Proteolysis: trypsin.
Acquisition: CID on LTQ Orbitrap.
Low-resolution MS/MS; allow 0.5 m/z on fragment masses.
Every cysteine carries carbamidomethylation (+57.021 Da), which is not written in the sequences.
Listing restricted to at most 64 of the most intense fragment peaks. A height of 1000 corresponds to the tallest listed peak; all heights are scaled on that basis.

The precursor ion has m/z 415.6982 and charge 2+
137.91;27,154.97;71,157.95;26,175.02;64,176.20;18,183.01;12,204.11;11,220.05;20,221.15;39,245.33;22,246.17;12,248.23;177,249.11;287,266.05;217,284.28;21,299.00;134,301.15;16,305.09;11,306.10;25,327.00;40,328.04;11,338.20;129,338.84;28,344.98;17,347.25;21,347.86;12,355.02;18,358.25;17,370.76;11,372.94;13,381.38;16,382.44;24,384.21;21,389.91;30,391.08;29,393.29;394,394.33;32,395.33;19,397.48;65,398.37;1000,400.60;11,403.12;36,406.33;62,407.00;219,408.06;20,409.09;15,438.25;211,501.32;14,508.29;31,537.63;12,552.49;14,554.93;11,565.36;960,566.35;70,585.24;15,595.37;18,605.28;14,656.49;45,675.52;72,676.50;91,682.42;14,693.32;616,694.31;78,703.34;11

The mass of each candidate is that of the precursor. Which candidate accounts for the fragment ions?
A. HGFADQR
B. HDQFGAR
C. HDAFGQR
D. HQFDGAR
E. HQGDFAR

E, that is, HQGDFAR.

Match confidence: 99%
Fragment ions: 175.02 is y1 | 248.23 is b2-H2O | 249.11 is b2-NH3 | 266.05 is b2 | 306.10 is b3-NH3 | 338.20 is y6-H2O 2+ | 347.25 is y6 2+ | 393.29 is y3 | 394.33 is y3 13C | 407.00 is prec-H2O 2+ | 438.25 is b4 | 508.29 is y4 | 565.36 is y5 | 566.35 is y5 13C | 693.32 is y6 | 694.31 is y6 13C